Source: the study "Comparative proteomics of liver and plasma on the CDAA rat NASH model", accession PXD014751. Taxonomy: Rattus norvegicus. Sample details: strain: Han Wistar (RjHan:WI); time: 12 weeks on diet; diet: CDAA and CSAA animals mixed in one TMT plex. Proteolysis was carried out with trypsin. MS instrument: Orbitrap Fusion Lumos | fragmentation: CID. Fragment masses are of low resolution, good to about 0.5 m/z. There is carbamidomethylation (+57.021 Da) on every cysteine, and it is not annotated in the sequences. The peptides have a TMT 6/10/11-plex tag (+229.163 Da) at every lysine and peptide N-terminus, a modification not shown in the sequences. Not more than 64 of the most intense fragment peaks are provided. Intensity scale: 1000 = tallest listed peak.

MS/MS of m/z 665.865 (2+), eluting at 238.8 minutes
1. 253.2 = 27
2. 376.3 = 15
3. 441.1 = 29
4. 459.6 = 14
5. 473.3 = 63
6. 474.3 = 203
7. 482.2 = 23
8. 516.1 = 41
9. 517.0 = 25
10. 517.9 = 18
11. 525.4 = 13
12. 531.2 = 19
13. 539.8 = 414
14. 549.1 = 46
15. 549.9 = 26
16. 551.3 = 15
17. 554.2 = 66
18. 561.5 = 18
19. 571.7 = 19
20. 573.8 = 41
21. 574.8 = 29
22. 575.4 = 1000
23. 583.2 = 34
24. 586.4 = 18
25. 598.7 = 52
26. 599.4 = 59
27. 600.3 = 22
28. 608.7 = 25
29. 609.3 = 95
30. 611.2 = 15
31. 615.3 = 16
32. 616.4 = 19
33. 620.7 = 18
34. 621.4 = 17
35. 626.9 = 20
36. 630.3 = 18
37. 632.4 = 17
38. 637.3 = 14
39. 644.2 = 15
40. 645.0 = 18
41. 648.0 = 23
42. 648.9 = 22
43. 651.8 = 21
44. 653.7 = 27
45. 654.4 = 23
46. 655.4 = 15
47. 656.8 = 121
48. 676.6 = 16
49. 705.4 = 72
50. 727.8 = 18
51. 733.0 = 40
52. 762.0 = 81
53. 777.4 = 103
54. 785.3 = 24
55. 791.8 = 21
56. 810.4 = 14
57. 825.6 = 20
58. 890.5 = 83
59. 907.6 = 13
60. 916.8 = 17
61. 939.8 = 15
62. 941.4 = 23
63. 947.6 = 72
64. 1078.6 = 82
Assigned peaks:
253.2 y2
441.1 y4
554.2 y5
777.4 b5
890.5 b6
947.6 b7
1078.6 b8
656.8 precursor-H2O^2
Candidate sequences:
* YSALILGMAY, 80%
* something else, 20%
Neutral mass: 1329.715 Da